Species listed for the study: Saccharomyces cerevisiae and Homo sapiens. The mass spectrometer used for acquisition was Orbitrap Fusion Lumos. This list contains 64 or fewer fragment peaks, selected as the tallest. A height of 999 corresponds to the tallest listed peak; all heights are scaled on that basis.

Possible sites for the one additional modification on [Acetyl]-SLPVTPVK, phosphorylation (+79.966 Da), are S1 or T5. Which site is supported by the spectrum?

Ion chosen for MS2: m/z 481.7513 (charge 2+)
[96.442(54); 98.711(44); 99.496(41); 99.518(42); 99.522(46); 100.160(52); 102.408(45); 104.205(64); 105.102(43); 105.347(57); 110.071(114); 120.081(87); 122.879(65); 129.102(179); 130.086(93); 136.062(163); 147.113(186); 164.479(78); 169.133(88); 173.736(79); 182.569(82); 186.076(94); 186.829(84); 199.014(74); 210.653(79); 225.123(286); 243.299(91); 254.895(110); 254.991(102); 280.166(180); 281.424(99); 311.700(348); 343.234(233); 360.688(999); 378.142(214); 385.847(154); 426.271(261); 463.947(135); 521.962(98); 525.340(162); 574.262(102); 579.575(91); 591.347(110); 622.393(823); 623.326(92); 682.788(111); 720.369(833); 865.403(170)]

Ion evidence (y6^2 at 360.688 and y6 at 720.369) fits T5, not S1. Answer: T5 ([Acetyl]-SLPVT[Phospho]PVK).

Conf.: 99%
Fragment ions: 129.102 y1-H2O, 130.086 y1-NH3, 147.113 y1, 225.123 b2-H2O, 311.700 y6-H3PO4^2, 343.234 y3, 360.688 y6^2, 378.142 int. PVT[Phospho], 426.271 y4-H3PO4, 525.340 y5-H3PO4, 574.262 int. PVT[Phospho]PV, 622.393 y6-H3PO4, 720.369 y6